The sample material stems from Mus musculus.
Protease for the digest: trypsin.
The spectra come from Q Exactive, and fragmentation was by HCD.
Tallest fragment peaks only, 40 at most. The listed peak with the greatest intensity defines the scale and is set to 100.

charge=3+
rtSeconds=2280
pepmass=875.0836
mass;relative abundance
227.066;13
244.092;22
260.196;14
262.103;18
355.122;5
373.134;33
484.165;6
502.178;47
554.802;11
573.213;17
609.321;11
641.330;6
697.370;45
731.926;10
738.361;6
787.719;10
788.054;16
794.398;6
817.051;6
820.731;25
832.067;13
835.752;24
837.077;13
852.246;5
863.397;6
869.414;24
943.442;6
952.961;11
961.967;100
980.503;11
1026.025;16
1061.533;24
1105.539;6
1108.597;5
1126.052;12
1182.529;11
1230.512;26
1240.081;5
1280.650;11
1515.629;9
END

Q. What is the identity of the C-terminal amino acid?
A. Lysine (K)

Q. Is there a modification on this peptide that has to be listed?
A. Yes. Modification list: acetylation on the N-terminus and a diglycine remnant of ubiquitin on K16.

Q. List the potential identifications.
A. [+42.0106]-SDQEAKPSTEDLGDKK[+114.0429]EGEYIK [fairly confident, 95%]

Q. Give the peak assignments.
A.
227.066	b2-H2O
244.092	DQ internal
260.196	y2
355.122	b3-H2O
373.134	b3
484.165	b4-H2O
502.178	b4
554.802	y8 2+
573.213	b5
609.321	y5
697.370	y11 2+
738.361	y6
832.067	y21 3+
869.414	parent-NH3 3+
943.442	b16 2+
952.961	y16-H2O 2+
961.967	y16 2+
980.503	y7
1026.025	y17 2+
1061.533	y18 2+
1108.597	y8
1126.052	y19 2+
1182.529	b20 2+
1230.512	b11
1280.650	y10
1515.629	b14